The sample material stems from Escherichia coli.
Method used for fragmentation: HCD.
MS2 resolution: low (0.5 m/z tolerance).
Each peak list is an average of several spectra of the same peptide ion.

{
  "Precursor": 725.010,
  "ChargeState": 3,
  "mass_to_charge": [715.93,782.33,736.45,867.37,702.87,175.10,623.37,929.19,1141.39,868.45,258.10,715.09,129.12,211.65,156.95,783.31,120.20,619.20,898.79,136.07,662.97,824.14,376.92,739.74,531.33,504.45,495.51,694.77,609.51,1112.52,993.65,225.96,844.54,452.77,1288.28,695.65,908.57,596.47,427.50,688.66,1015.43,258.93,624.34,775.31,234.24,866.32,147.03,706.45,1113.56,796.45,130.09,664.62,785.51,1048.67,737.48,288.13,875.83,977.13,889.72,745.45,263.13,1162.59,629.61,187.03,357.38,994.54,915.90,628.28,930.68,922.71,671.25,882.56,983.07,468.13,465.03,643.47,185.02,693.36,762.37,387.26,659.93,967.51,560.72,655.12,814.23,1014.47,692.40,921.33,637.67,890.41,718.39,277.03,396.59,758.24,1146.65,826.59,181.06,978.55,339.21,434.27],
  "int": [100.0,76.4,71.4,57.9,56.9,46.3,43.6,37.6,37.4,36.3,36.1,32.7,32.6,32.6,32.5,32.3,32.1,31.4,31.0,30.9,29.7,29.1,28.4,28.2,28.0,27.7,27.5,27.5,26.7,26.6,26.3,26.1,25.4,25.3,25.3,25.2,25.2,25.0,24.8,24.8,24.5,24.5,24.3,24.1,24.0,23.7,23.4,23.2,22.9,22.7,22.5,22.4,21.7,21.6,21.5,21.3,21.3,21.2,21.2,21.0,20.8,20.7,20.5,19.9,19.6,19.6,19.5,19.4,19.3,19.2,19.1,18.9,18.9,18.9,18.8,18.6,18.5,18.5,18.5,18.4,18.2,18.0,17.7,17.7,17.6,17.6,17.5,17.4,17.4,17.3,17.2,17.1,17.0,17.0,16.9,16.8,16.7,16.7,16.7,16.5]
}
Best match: ALSHTLLMFDN(deam)FYDVEEK, almost certain
Formula: C99H145N21O32S; Theoretical neutral mass: 2172.0085 Da; Matched intensity: 24%; Bonds covered: 9 of 17; Residues whose order the peaks leave open: A1-L2, S3-L6, D10-N11, D14-E17
Peak annotations:
120.20: Imm-F
129.12: y1-H2O
136.07: Imm-Y
147.03: y1
156.95: a2
185.02: b2
434.27: b8^2
619.20: y5
623.37: b6
718.39: b7-H2O
736.45: b7
737.48: b7 M+1
782.33: y6
783.31: y6 M+1
867.37: b8
868.45: b8 M+1
929.19: y7
1014.47: b9